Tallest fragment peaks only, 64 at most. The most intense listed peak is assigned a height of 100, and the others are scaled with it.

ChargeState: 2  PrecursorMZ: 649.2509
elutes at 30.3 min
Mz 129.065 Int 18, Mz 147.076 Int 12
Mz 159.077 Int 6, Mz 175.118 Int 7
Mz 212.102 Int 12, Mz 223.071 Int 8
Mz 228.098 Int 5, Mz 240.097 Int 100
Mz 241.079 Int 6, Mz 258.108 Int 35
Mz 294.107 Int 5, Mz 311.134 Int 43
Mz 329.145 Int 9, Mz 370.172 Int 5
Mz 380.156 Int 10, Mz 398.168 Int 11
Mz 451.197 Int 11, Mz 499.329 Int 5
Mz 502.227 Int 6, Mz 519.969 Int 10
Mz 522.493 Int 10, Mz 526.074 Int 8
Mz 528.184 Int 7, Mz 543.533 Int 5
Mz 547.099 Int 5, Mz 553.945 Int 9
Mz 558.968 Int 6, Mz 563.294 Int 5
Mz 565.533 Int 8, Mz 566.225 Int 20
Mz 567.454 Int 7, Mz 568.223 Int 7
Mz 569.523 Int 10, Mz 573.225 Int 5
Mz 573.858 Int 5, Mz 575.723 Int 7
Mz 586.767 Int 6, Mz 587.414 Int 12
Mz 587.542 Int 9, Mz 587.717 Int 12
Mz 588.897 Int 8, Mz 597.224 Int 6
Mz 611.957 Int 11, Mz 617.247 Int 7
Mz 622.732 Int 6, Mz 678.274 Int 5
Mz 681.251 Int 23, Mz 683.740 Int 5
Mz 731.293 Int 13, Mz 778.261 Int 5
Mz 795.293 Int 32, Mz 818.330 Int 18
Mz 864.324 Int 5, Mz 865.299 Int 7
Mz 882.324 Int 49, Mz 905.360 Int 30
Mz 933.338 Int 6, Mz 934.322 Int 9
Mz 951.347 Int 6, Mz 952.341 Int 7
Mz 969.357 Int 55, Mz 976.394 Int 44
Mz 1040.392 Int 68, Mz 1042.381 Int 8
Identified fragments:
159.08,int(AS)
175.12,y(1)+
240.10,b(2)-H2O+
241.08,b(2)-NH3+
258.11,b(2)+
311.13,b(3)-H2O+
329.15,b(3)+
398.17,b(4)-H2O+
451.20,y(3)+
502.23,y(4)-CH4SO+
566.23,y(4)+
575.72,y(10)-H2O++
617.25,b(6)+
681.25,y(5)+
731.29,y(6)-CH4SO+
778.26,y(6)-NH3+
795.29,y(6)+
818.33,y(7)-CH4SO+
865.30,y(7)-NH3+
882.32,y(7)+
905.36,y(8)-CH4SO+
951.35,y(8)-H2O+
969.36,y(8)+
976.39,y(9)-CH4SO+
1040.39,y(9)+
Likeliest peptide: EQASSNDDM[+15.9949]ER - 0.99
Modified residues: oxidation on M9
Theoretical neutral mass: 1296.4888 Da
Precursor error: -1.2 ppm
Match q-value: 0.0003
Measured neutral mass: 1296.487 Da
Residues the ladder does not order: E1-Q2, M9-E10

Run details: The sample: organism: Saccharomyces cerevisiae. Protein digestion was performed with trypsin. Fragmentation technique: HCD.